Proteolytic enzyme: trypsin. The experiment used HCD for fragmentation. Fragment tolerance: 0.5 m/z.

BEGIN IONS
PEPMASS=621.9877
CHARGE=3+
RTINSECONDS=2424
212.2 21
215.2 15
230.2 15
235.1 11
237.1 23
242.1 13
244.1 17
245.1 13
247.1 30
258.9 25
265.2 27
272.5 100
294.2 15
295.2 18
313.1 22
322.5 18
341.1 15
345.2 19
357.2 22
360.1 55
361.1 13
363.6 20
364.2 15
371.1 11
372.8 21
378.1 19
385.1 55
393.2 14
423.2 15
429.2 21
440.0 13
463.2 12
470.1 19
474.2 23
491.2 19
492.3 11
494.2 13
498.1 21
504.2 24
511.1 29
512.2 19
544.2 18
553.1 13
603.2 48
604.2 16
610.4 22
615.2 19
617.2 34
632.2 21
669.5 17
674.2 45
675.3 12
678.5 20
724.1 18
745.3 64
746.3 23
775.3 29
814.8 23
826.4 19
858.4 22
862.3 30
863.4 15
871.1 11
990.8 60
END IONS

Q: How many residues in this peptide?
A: It has 18 residues.

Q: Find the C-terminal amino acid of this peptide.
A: Arginine (R).

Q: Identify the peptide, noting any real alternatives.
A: YTLLPNTAGASTAEEAVR
ID confidence: 0.99

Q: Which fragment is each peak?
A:
m/z 345.2: y3
m/z 474.2: y4
m/z 603.2: y5
m/z 674.2: y6
m/z 775.3: y7
m/z 862.3: y8
m/z 378.1: b3
m/z 491.2: b4
m/z 247.1: b2-H2O
m/z 360.1: b3-H2O
m/z 361.1: b3-H2O M+1
m/z 604.2: y5 M+1
m/z 675.3: y6 M+1
m/z 863.4: y8 M+1

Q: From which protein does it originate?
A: Thiazole synthase (thiG, O31618), residues 66 to 83.

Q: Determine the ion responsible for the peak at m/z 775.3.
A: For m/z 775.3, the assignment is y7: the last 7 residues (TAEEAVR), charge 1+.

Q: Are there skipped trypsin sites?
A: The peptide contains none.